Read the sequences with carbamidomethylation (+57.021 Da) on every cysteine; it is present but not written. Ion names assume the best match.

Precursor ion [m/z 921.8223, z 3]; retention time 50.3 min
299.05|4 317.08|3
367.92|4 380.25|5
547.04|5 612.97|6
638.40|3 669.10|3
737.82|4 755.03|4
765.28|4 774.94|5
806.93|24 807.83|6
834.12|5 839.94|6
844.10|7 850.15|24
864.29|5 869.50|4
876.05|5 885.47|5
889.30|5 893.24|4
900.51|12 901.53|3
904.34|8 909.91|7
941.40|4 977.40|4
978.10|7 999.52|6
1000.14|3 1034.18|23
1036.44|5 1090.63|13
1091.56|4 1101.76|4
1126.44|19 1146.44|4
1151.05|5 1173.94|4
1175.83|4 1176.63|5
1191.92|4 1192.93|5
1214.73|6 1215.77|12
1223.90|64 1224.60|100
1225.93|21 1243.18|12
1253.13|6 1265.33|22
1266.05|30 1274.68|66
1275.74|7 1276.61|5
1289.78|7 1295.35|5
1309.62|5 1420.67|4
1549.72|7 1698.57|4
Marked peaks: y14^2 806.93, y15^2 +D 864.29, y17^2 +IL 977.40, y18^2 +I 1034.18, y19^2 +I 1090.63, y20^2 +A 1126.44, y21^2 +V 1175.83, y23^2 +TP 1274.68, y23^3 850.15, b18^2 999.52, y22^2 or b22^2 1223.90, y23-18^2 or y23-17^2 1266.05
Ranking:
- SKTPVAIIILDGFGWRNEM[Oxidation]MGNAVK | low, 50%
- SKTPVAIIILDGFGWRNEMM[Oxidation]GNAVK | low, 50%
Protein match: 2,3-bisphosphoglycerate-independent phosphoglycerate mutase (gpmI, A0A2T5IN72)

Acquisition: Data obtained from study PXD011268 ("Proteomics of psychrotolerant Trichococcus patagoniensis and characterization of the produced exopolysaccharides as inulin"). Organism of origin: Trichococcus patagoniensis. Experimental condition: strain: DSM 18806T; material: cells; treatment: growth at 0 °C; extract: French press lysate, in-gel tryptic digest; fraction: gel slice b. Digest: trypsin. Fragmentation was carried out by CID, with LTQ Orbitrap as the instrument. Expect fragment mass errors of up to 0.5 m/z.